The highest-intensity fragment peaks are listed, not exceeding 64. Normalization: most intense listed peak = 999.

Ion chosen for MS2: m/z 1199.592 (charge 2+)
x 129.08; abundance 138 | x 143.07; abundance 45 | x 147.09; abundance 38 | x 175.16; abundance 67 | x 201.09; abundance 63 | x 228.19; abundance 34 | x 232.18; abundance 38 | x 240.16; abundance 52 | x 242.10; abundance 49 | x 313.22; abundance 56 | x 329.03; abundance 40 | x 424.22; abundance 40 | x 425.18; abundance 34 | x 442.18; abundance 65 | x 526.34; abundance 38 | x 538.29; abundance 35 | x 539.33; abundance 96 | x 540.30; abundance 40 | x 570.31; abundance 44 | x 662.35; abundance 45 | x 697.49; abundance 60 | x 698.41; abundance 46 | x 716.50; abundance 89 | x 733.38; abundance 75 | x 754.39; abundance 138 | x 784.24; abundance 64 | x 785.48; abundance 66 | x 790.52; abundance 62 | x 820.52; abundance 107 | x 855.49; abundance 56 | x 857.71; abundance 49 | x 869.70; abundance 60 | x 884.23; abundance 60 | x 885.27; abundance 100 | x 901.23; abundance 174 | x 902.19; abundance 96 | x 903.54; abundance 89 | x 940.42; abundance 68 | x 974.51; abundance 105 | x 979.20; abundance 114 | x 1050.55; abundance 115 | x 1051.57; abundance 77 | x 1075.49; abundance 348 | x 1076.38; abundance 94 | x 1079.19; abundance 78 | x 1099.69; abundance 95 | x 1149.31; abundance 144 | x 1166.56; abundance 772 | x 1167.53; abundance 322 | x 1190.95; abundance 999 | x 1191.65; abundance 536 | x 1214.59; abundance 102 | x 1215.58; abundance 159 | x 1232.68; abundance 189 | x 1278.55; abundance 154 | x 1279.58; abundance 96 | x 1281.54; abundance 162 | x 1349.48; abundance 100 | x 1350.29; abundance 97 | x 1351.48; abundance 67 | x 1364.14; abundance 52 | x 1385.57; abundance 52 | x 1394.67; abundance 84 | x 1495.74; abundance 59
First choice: QLAEKYGLTLDPEADSEYLSR 99%
Formula: C105H164N26O38
Bond coverage: 14 of 20
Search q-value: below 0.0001
Protein's organism: Mus musculus
Fragment matches:
  175.16 y1
  242.10 b2
  313.22 b3
  424.22 b4-H2O
  442.18 b4
  538.29 y4
  570.31 b5
  716.50 b6-NH3
  733.38 b6
  754.39 y6
  790.52 b7
  885.27 b8-H2O
  903.54 b8
  940.42 y8
  979.20 y17^2
  1079.19 y19^2
  1099.69 b10-H2O
  1166.56 y10
  1167.53 y10 M+1
  1190.95 precursor-H2O^2
  1214.59 b11-H2O
  1215.58 b11-NH3
  1232.68 b11
  1281.54 y11
  1394.67 y12
  1495.74 y13

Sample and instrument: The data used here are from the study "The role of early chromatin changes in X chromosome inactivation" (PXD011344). Sample from Mus musculus. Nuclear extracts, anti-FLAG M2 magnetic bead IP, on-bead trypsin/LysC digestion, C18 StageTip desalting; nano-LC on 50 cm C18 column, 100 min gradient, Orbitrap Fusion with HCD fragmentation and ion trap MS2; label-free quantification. Experimental condition: strain: TX1072 female embryonic stem cell line or derived clone; material: embryonic stem cell nuclear extract; extract: anti-FLAG immunoprecipitation, on-bead digest. The protease here was trypsin. The measurements used Orbitrap Fusion as the mass spectrometer and HCD for fragmentation. Fragments were measured at unit resolution, so match them within 0.5 m/z.